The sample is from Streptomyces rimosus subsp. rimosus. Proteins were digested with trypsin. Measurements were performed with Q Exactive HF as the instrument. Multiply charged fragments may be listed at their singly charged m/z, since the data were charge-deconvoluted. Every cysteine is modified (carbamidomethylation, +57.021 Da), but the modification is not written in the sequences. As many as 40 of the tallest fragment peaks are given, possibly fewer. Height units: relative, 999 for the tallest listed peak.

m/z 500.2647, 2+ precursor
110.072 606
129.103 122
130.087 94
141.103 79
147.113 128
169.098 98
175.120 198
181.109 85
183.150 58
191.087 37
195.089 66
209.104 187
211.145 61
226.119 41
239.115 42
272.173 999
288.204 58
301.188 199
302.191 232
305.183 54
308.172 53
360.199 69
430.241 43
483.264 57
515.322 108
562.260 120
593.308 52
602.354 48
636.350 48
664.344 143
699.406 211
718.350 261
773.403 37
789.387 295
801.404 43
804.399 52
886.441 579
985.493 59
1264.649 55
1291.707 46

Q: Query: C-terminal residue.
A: R, that is, arginine.

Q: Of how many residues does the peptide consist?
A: The peptide is 10 residues long.

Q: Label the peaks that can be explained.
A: 175.120 [y1]; 360.199 [y3]; 562.260 [y5]; 718.350 [y7]; 789.387 [y8]; 886.441 [y9]; 211.145 [b2]; 183.150 [a2]; 226.119 [internal PAG]

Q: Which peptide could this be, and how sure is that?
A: IPAGVSDGQR [good, 90%]; else IPAGVDNGTR [speculative, 5%]
Different peptides fit this precursor.

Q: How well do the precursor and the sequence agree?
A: The calculated m/z comes out at 500.2645, for an error of +0.3 ppm.

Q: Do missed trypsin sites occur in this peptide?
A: Missed sites: 0.